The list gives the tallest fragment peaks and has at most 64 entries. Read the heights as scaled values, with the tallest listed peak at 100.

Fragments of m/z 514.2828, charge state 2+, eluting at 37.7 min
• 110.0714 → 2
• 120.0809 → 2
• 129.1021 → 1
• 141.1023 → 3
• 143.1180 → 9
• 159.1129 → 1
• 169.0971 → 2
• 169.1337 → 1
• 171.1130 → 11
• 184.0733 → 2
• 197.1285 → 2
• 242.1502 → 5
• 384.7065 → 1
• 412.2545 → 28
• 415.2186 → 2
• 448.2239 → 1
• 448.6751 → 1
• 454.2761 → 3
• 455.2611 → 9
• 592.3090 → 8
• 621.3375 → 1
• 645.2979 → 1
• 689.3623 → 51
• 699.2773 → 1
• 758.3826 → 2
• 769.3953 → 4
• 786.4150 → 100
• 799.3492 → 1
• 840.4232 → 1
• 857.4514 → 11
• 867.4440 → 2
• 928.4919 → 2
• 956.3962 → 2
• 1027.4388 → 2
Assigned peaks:
m/z 120.08: F immonium
m/z 141.10: internal AP-CO
m/z 143.12: a2
m/z 169.10: internal AP
m/z 171.11: b2
m/z 242.15: b3
m/z 384.71: y7-H2O²⁺
m/z 592.31: y5
m/z 621.34: internal PPPKNS
m/z 689.36: y6
m/z 769.40: y7-NH3
m/z 786.42: y7
m/z 840.42: y8-NH3
m/z 857.45: y8
m/z 928.49: y9
Candidates, best first:
1) VAAPPPKNSF (prob. 0.99)
PTMs: none | Formula: C48H74N12O13 | Monoisotopic mass: 1026.5498 Da | Error: +1.2 ppm | Share of listed intensity explained: 77% | Bond coverage: 5 of 9 | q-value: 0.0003 | From protein: Phosphatidylinositol 3,4,5-trisphosphate 5-phosphatase 2 (INPPL1, O15357) | Position in protein: 972-981 | Taxon: Homo sapiens | Neutral mass: 1026.551 Da | Residues whose order the peaks leave open: P6-F10

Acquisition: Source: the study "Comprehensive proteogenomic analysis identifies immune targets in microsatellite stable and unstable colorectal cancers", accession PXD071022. Sample organism: Homo sapiens. Sample details: material: primary tumor tissue (colon); clinical group: gastrointestinal stromal tumor; extract: HLA class I peptides (W6/32 immunoprecipitation). The workflow contained no protease digestion step. What were the spectra measured on? Orbitrap Ascend.